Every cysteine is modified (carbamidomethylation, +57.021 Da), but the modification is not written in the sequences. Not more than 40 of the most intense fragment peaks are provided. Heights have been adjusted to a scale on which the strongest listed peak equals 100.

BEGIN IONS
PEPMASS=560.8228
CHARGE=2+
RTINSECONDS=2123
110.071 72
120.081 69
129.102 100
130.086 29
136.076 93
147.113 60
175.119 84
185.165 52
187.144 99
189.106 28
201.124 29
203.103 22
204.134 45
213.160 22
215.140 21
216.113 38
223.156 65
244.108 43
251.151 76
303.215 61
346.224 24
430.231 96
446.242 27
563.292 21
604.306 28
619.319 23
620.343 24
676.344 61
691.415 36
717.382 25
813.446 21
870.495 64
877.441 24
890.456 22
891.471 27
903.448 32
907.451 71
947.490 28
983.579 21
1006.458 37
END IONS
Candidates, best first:
1. HLLLVDPEGK: high, 99%
Modifications: none; Error: +2.0 ppm; Explained intensity: 38%; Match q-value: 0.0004; Neutral mass: 1119.631 Da; Order not shown by the fragments: L3-D6, P7-E8
Annotation: [(110.07, "imm H"), (129.10, "y1-H2O"), (130.09, "y1-NH3"), (147.11, "y1"), (204.13, "y2"), (223.16, "a2"), (251.15, "b2"), (346.22, "b3-H2O"), (430.23, "y4"), (691.42, "b6"), (870.50, "y8"), (983.58, "y9")]

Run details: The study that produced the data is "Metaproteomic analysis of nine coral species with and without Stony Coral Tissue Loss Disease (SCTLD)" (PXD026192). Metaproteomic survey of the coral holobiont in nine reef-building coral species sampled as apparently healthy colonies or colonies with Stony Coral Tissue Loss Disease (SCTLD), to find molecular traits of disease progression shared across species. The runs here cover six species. Experimental condition: organism: Meandrina meandrites; material: coral nubbin (tissue with skeleton). Digestion: trypsin. Instrument | Orbitrap Fusion Lumos.